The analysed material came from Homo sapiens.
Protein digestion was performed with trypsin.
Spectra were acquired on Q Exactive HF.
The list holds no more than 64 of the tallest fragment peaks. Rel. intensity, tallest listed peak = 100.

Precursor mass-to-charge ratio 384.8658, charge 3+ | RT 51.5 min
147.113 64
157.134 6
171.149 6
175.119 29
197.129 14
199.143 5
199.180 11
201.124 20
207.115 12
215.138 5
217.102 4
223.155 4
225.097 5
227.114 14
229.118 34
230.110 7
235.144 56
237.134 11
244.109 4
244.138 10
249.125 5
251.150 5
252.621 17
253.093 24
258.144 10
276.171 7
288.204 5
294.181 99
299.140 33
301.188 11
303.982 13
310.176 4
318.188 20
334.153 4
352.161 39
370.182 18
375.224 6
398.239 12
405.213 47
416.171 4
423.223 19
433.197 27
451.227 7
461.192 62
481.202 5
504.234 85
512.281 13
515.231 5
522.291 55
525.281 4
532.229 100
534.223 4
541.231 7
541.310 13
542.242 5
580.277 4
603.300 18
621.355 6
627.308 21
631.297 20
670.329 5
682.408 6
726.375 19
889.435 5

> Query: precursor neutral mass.
1151.576 Da, obtained as 3 × (m/z − 1.00728).

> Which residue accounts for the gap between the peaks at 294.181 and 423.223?
The interval measures 129.042 and matches glutamate (E), residue mass 129.043.

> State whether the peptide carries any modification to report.
Yes, record carbamidomethylation on C4.

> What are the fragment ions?
147.113: y1 | 171.149: VV-CO internal | 199.143: VV internal | 201.124: VE-CO internal | 227.114: b2-NH3 | 229.118: VE internal | 244.138: b2 | 276.171: y2-H2O | 294.181: y2 | 405.213: y3-H2O | 423.223: y3 | 433.197: a4 | 461.192: b4 | 504.234: a5 | 522.291: y4 | 532.229: b5 | 603.300: a6 | 621.355: y5 | 631.297: b6

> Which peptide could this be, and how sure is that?
SRGC(+57.02)AVVEFK
How sure: 0.99

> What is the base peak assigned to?
The ion observed at m/z 532.229 is b5. It represents the first 5 residues (SRGCA), charge 1+.

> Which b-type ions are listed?
b2, b4, b5 and b6.

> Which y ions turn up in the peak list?
y1, y2, y3, y4 and y5.